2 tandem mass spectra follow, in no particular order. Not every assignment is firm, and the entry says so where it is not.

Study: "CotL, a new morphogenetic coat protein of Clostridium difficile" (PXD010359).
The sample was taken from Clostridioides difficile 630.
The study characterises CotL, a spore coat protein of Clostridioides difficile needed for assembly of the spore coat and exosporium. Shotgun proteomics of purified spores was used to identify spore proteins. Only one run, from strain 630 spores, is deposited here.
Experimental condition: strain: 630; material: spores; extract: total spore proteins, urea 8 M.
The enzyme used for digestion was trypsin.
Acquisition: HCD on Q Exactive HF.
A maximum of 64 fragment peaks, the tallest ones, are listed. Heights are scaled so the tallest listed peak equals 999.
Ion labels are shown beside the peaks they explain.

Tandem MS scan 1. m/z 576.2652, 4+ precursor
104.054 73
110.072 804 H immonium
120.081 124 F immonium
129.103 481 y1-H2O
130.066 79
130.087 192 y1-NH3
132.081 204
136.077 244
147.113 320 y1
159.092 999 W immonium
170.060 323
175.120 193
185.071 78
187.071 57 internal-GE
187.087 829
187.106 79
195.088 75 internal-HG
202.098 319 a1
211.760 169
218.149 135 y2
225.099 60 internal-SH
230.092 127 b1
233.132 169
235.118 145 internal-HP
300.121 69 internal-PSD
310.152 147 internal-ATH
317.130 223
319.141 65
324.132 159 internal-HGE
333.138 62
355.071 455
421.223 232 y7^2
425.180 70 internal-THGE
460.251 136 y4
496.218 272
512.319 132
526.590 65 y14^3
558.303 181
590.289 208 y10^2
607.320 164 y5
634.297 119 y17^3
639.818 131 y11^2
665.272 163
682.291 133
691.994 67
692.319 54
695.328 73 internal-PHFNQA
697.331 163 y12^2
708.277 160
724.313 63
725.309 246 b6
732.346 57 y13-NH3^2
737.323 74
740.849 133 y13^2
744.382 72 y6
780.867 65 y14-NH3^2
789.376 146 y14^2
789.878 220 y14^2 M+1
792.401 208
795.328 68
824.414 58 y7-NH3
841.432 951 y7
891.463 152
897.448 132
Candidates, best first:
#1 [Carbamyl]-WATHGEPSDVNSHPHFNQAK (70%)

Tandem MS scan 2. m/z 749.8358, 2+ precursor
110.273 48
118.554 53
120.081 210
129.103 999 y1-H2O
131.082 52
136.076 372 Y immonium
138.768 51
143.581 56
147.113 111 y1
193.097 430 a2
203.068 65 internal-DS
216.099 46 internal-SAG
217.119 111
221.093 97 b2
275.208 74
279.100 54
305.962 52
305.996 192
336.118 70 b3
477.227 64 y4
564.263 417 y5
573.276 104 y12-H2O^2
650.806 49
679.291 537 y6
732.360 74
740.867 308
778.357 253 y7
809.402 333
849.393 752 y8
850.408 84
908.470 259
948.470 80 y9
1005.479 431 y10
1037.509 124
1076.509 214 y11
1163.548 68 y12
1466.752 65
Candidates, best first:
#1 GYDSAGVAVN[Deamidated]SSNEK (99%)
Modified residues: deamidation on N10; Error: -0.9 ppm; Explained intensity: 69%